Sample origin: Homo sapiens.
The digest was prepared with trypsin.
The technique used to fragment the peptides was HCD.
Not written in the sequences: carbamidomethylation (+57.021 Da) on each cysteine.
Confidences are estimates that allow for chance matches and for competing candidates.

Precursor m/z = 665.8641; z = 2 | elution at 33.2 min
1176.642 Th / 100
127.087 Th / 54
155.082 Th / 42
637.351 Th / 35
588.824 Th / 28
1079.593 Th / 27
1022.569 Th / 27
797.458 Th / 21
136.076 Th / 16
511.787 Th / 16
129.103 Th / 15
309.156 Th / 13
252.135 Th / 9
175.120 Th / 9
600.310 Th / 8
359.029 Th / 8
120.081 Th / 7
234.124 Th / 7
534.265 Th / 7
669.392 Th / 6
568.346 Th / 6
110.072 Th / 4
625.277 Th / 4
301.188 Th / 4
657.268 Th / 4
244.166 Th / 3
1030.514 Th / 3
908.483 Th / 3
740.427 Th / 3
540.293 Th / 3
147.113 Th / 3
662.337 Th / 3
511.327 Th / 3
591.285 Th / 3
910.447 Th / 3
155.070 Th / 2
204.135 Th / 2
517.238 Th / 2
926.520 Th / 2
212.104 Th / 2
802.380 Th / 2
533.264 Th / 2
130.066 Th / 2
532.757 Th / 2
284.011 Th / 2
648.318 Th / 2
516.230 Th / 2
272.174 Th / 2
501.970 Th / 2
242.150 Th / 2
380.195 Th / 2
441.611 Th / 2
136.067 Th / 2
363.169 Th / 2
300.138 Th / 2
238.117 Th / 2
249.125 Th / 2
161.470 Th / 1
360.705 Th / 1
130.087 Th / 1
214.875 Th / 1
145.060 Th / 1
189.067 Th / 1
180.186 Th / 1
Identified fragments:
147.113  y1
244.166  y2
301.188  y3
511.327  y5
568.346  y6
669.392  y7
740.427  y8
797.458  y9
1022.569  y11
511.787  y11++
1079.593  y12
540.293  y12++
1176.642  y13
588.824  y13++
637.351  y14++
155.082  b2
252.135  b3
309.156  b4
534.265  b6
591.285  b7
662.337  b8
129.103  y1-H2O
130.087  y1-NH3
908.483  y10-NH3
234.124  b3-H2O
517.238  b6-NH3
802.380  b10-H2O
127.087  a2
380.195  internal-PGPQ
ID: GPPGPQGATGPLGPK - 99%
Mods: none | Chemical formula: C59H95N17O18 | Calculated monoisotopic mass: 1329.7041 Da | Bond coverage: 12 of 14 | Observed mass: 1329.714 Da | Order not shown by the fragments: P5-Q6, P11-L12